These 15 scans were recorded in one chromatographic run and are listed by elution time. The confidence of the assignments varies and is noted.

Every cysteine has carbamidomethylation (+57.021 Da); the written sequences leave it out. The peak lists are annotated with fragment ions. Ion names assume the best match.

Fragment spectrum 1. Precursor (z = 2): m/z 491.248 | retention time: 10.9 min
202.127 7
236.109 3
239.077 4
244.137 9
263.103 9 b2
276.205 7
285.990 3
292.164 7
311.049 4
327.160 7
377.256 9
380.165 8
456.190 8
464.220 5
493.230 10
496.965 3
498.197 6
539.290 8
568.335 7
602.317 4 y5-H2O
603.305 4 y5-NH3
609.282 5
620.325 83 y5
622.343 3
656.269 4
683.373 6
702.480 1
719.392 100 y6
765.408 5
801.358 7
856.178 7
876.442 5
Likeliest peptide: DFVETDKK
Match confidence: good
Bonds covered: 2 of 7
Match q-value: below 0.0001

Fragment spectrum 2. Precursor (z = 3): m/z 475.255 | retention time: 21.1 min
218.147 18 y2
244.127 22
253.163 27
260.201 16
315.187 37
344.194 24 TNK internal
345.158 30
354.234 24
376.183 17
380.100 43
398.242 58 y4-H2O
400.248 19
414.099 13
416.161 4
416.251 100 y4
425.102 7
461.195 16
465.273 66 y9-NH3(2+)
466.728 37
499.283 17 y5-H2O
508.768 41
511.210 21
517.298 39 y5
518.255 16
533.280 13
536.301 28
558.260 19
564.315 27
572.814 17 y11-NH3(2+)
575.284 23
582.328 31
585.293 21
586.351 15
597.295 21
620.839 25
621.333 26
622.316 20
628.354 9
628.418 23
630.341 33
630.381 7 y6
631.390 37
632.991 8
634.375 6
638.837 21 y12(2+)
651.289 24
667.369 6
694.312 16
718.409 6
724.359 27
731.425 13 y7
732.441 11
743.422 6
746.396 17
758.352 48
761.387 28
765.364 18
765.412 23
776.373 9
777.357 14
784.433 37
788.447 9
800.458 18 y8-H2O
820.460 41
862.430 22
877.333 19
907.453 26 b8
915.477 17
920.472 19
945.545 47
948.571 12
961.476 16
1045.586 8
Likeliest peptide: FDTNKSTLTPTAK
Match confidence: firm
Bonds covered: 6 of 12
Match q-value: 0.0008

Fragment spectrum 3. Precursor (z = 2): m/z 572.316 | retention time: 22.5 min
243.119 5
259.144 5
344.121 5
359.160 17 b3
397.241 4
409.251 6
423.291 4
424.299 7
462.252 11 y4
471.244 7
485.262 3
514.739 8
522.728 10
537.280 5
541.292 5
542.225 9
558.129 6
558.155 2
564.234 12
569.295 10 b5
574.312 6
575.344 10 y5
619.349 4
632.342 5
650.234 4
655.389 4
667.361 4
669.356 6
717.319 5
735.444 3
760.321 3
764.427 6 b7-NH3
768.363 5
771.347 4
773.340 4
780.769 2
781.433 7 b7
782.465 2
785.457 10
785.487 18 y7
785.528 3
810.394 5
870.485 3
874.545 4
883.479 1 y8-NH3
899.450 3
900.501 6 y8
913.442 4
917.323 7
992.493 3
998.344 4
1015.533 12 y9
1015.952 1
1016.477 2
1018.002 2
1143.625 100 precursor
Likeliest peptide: KDDPILVSEK
Match confidence: firm
Bonds covered: 6 of 9
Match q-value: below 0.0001

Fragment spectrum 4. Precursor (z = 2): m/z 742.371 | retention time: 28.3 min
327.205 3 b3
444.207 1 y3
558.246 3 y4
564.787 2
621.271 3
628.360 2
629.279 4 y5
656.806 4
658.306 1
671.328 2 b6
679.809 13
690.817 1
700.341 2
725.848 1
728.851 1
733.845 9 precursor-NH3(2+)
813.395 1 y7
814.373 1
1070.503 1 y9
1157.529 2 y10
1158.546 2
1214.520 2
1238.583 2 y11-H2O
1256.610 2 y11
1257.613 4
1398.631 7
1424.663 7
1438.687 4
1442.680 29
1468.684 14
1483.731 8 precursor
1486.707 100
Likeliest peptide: NLVSEQIAANCHK
Match confidence: good
Bonds covered: 7 of 12
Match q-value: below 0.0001

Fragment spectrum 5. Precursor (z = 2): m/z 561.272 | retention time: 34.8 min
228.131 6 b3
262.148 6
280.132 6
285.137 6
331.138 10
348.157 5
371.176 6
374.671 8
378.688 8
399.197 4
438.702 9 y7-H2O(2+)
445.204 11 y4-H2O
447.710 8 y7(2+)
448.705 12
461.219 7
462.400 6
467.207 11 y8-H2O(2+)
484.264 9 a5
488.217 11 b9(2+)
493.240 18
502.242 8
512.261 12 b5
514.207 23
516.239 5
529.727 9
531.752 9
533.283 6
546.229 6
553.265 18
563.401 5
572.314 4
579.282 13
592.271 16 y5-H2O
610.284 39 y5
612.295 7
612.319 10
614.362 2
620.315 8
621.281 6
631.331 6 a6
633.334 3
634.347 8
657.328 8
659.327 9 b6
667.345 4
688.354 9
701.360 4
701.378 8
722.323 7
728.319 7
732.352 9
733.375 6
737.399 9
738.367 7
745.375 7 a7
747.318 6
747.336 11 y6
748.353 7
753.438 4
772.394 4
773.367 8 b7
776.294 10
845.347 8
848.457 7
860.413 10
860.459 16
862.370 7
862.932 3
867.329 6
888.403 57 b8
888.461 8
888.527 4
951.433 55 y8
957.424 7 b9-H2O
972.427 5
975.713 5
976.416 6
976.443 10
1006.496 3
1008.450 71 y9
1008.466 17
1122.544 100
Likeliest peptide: LGGFHFNDSK
Match confidence: firm
Bonds covered: 9 of 9
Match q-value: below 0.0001

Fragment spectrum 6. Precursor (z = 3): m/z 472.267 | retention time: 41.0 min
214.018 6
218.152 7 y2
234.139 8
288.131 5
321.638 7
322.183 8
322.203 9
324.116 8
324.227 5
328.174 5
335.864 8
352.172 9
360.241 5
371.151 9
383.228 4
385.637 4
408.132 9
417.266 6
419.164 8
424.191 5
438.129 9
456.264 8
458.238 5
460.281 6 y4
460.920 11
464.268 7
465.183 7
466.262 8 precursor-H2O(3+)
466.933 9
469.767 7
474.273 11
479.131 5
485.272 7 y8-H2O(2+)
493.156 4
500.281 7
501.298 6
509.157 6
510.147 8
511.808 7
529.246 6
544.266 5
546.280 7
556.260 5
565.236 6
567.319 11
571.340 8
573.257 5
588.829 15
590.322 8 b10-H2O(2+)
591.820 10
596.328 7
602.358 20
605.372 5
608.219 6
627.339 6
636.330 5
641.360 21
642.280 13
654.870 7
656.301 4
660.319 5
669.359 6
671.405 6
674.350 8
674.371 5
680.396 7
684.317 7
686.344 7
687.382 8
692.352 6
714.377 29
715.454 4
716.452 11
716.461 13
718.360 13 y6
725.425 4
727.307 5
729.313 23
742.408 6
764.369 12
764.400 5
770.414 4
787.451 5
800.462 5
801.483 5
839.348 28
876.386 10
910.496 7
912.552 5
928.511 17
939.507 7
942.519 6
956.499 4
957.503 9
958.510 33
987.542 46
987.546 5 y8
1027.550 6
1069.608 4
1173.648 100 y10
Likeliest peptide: QISVIREEIEAK
Match confidence: fair

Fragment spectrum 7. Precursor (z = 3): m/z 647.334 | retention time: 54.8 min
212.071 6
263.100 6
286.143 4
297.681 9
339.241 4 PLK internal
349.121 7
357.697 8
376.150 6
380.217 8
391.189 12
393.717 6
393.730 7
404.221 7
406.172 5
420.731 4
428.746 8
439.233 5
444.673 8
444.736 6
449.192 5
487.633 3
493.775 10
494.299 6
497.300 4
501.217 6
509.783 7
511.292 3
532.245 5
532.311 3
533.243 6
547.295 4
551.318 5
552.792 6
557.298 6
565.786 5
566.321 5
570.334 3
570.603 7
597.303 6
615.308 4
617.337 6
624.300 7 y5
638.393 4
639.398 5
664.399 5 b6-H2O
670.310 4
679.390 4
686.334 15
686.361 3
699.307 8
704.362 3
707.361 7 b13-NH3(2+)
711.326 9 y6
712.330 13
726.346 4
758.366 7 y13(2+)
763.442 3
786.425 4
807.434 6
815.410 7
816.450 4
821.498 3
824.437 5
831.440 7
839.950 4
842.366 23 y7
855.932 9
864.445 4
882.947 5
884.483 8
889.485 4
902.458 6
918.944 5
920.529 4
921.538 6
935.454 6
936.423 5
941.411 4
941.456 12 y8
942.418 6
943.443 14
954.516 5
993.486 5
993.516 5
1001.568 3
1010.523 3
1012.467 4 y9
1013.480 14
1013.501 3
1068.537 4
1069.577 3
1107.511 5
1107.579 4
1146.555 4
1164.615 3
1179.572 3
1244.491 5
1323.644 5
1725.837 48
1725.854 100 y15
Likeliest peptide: LTPLKEM[+15.9949]VAVMSNEYAK
Match confidence: good
Bonds covered: 7 of 16
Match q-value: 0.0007

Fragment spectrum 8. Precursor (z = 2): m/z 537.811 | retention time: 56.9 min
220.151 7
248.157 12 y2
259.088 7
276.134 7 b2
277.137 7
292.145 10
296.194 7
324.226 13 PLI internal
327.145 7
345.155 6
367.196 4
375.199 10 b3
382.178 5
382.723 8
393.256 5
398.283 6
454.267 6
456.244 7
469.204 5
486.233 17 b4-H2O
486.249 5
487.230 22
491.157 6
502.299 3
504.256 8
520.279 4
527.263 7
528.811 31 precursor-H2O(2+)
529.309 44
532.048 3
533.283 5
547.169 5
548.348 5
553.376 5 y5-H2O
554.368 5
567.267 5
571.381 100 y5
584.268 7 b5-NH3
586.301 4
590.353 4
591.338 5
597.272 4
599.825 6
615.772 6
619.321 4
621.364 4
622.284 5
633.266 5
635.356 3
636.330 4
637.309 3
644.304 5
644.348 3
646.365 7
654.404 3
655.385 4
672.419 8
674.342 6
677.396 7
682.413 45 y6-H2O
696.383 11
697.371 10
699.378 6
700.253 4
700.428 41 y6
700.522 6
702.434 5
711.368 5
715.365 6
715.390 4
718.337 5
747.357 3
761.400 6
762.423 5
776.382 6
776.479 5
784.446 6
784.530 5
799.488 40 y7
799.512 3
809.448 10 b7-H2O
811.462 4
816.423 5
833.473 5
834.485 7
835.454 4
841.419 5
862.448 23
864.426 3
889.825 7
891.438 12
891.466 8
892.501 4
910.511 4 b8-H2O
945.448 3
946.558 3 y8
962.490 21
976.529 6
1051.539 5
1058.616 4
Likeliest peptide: QFVEPLITK
Match confidence: firm
Bonds covered: 5 of 8
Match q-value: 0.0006

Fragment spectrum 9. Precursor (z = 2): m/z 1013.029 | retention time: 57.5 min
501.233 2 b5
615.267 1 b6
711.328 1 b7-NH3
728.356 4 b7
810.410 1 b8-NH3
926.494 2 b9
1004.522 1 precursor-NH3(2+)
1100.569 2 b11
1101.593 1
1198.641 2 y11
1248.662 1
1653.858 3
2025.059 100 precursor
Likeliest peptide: GVNETNIVVSSSVNHLVEK
Match confidence: good
Bonds covered: 6 of 18
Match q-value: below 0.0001

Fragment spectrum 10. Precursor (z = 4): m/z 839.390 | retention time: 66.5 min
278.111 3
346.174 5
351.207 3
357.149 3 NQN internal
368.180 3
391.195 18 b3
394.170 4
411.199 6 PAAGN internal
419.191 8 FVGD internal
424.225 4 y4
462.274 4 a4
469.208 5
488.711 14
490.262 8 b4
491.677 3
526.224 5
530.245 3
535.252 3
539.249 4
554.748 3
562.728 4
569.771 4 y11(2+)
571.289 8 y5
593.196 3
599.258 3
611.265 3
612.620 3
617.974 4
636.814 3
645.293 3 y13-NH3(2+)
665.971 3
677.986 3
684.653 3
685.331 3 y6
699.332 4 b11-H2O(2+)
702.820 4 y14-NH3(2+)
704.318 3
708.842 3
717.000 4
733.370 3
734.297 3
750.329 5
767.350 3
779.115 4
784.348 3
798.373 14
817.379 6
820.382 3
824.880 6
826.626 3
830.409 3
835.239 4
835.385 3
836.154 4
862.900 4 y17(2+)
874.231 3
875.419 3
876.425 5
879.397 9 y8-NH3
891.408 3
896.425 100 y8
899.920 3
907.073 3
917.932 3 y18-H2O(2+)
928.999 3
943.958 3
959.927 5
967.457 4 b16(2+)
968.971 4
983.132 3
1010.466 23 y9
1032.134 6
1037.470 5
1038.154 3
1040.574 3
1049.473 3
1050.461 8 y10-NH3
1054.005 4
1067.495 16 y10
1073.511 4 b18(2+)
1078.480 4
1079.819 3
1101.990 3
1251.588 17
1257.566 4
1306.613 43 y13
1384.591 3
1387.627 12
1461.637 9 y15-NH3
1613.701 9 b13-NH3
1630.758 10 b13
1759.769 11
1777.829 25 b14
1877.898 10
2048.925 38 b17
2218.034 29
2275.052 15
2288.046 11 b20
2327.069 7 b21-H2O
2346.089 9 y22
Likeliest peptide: LNYVNQNYKDYSQFVGDPAAGNPNNFYGGK
Match confidence: firm
Bonds covered: 15 of 29
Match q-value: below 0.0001

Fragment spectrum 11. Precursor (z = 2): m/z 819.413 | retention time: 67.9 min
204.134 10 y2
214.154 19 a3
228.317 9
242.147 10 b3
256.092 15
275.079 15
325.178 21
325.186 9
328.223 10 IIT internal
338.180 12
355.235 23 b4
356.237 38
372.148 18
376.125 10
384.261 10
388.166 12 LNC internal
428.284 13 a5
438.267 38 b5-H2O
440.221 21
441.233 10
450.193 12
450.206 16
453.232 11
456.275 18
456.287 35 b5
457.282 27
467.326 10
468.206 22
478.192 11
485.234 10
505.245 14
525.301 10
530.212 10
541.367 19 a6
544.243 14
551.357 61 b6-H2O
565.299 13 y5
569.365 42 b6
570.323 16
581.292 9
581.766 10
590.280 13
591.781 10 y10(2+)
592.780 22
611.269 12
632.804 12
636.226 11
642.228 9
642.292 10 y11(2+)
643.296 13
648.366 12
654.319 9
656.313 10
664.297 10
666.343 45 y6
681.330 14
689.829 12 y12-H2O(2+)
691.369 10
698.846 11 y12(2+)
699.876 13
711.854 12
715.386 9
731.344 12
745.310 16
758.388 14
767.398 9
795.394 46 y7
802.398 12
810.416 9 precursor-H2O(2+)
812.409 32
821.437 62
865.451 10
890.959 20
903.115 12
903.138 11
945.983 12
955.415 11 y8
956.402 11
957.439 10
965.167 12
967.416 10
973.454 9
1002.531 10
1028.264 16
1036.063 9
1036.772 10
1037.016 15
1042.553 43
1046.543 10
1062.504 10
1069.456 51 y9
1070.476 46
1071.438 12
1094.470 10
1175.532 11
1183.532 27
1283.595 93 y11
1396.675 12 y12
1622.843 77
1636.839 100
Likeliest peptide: GAIITLNCETDFVGK
Match confidence: firm
Bonds covered: 9 of 14
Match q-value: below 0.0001

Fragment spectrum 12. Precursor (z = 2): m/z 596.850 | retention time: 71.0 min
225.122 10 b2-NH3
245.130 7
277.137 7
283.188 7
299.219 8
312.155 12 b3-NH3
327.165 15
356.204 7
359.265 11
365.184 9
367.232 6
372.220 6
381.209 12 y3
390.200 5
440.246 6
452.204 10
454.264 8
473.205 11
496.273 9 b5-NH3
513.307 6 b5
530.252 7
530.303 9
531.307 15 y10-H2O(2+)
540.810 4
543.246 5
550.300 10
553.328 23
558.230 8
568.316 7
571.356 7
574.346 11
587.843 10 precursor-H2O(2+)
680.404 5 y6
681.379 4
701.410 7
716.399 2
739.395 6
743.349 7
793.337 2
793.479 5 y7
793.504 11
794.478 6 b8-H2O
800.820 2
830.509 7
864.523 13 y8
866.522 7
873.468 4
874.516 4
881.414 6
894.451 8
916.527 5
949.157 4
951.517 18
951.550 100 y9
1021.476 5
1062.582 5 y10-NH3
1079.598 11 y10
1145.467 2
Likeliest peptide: IQSALISVFSK
Match confidence: firm
Bonds covered: 6 of 10
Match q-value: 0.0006

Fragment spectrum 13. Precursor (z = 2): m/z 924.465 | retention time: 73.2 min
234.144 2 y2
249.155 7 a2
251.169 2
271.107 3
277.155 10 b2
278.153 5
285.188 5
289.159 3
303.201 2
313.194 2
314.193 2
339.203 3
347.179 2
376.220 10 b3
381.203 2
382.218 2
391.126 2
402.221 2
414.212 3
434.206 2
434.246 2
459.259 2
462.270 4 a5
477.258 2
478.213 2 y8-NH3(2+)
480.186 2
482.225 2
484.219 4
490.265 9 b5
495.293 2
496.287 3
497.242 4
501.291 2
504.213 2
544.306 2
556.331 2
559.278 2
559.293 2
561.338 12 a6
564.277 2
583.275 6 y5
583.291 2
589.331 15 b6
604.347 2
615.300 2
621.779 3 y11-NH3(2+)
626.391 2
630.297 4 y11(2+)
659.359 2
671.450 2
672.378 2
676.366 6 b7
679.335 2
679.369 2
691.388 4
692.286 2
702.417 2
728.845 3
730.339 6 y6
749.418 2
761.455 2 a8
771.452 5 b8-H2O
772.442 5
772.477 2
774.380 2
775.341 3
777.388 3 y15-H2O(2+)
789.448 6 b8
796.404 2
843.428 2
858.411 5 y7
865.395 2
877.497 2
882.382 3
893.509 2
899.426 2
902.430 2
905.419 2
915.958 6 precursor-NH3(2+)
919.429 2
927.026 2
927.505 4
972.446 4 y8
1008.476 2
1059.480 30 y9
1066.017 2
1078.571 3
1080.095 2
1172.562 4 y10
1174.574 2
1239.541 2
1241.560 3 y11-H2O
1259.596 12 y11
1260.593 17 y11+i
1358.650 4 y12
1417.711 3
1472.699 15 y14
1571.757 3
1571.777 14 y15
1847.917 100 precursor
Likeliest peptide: YLVGGVSISNQFSDFSK
Match confidence: firm
Bonds covered: 11 of 16
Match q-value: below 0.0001

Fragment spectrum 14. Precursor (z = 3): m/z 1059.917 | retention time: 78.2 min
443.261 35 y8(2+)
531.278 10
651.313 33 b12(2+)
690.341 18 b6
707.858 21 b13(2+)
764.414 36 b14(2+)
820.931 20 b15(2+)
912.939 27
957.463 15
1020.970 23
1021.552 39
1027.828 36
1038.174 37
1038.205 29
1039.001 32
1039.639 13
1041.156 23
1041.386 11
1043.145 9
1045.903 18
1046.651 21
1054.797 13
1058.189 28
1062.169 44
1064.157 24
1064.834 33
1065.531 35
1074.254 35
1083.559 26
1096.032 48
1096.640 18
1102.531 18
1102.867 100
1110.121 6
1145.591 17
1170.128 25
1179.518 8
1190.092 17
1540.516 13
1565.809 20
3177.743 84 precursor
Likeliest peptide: TETKTEPEQTGVIIIPTNLNLQLLANAQK
Match confidence: tentative

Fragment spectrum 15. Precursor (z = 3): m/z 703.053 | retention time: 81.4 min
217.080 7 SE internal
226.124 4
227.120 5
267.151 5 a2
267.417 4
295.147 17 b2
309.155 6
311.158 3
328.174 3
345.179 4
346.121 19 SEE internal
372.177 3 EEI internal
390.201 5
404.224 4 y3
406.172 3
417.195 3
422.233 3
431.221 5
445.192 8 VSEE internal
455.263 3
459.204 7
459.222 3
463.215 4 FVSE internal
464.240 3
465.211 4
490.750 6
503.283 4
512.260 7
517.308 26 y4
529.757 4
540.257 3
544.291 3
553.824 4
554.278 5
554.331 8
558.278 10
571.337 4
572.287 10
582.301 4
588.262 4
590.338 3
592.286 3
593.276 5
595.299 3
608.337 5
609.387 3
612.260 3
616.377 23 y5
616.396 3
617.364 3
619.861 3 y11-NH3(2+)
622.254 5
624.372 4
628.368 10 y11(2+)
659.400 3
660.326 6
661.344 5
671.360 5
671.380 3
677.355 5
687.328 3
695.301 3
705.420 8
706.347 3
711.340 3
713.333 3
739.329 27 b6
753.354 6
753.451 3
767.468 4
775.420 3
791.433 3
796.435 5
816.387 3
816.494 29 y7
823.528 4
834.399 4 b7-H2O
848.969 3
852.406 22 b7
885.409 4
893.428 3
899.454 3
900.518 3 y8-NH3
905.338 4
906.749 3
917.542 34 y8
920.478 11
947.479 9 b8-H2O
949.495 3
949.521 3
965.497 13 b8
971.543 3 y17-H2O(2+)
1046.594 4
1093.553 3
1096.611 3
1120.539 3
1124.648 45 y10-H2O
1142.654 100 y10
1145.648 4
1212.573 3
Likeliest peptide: FFVSEEILPQTLSVLQTR
Match confidence: firm
Bonds covered: 9 of 17
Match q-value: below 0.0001

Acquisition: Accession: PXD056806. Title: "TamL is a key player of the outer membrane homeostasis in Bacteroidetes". Biological source: Flavobacterium johnsoniae. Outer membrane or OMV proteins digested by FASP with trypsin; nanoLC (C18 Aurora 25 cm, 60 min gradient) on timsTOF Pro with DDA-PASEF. Sample conditions: medium: CYE medium. Proteolysis: trypsin. Which instrument? timsTOF Pro.